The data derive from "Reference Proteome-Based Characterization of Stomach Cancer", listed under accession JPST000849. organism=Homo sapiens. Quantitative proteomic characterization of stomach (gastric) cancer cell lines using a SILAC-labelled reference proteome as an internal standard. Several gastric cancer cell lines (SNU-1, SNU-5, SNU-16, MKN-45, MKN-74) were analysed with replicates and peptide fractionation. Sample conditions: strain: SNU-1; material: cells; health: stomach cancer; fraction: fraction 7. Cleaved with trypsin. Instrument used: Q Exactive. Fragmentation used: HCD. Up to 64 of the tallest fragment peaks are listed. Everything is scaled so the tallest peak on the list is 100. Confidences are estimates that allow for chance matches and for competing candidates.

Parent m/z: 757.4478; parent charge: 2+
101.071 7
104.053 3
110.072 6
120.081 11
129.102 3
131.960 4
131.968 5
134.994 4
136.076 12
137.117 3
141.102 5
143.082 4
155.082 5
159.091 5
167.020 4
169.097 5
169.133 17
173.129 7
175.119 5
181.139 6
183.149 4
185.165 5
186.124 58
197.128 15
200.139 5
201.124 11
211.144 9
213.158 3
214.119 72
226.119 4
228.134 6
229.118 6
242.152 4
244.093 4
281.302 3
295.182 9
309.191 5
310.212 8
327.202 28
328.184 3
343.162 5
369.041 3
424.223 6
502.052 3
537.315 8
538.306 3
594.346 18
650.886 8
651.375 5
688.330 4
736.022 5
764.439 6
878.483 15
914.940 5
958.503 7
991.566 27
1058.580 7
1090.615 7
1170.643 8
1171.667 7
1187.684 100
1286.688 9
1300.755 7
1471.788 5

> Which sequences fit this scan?
NVLPVLNNLLENR(+6)
Match confidence: 0.99
Not ruled out: nothing close

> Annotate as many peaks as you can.
181.139 y1
295.182 y2
424.223 y3
537.315 y4
764.439 y6
878.483 y7
991.566 y8
1090.615 y9
1187.684 y10
594.346 y10²⁺
1300.755 y11
650.886 y11²⁺
214.119 b2
327.202 b3
1170.643 y10-NH3
309.191 b3-H2O
186.124 a2
169.133 internal PV-CO
183.149 internal LP-CO
185.165 internal VL-CO
197.128 internal PV
200.139 internal LN-CO
211.144 internal LP
213.158 internal VL
228.134 internal LN
244.093 internal EN
310.212 internal VLP

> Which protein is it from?
von Willebrand factor A domain-containing protein 8 (VWA8, A3KMH1), residues 184 to 196.